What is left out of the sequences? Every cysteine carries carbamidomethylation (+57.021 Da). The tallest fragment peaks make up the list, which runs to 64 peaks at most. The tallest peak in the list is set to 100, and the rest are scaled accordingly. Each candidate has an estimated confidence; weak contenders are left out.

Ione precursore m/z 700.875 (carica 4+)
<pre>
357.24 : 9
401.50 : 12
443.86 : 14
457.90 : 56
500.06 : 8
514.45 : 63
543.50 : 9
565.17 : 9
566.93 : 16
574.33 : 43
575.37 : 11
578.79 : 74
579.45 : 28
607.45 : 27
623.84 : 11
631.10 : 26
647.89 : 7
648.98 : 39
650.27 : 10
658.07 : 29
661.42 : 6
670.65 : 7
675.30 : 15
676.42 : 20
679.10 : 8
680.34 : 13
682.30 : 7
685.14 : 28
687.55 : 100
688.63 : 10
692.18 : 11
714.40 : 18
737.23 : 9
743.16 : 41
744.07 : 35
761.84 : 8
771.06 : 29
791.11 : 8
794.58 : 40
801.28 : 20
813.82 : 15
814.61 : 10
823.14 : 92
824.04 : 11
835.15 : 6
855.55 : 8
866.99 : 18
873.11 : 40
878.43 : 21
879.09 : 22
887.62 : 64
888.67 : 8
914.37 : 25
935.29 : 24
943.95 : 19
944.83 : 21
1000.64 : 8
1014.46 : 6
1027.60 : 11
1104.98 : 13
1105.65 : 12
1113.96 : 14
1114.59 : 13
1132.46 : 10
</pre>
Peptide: ALNEHHVLLEGTLLKPNM(+15.99)VTPGSDAK
Reliability: secure
Bonds covered: 13 of 25
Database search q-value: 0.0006
Measured neutral mass: 2799.471 Da
Stretches of unproven order: A1-L2, N3-H5, H6-V7, T12-L13, P16-M18, P21-K26
Peak annotations:
574.33	y6+
675.30	y7+
1132.46	y11+
566.93	y11++
687.55	y13++
794.58	y15++
823.14	y16++
887.62	y17++
943.95	y18++
1000.64	y19++
873.11	y24+++
565.17	b5+
801.28	b7+
914.37	b8+
457.90	b8++
1027.60	b9+
578.79	b10++
607.45	b11++
714.40	b13++
771.06	b14++
835.15	b15++
1014.46	b18++
1113.96	b20++
743.16	b20+++
685.14	b6-NH3+
761.84	b14-H2O++
514.45	b9++ or b14+++
658.07	b12++ or y7-NH3+
575.37	y6+ iso1

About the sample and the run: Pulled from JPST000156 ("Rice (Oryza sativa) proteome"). Sample origin: Oryza sativa. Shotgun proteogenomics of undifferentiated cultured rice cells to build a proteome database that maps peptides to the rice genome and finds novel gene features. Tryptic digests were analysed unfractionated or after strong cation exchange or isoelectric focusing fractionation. The sample: material: undifferentiated cultured cells; extract: tryptic digest; fraction: IEF fraction 4. Peptides were produced with trypsin as the protease. The instrument was LTQ Orbitrap. Fragment m/z values are accurate only to about 0.5.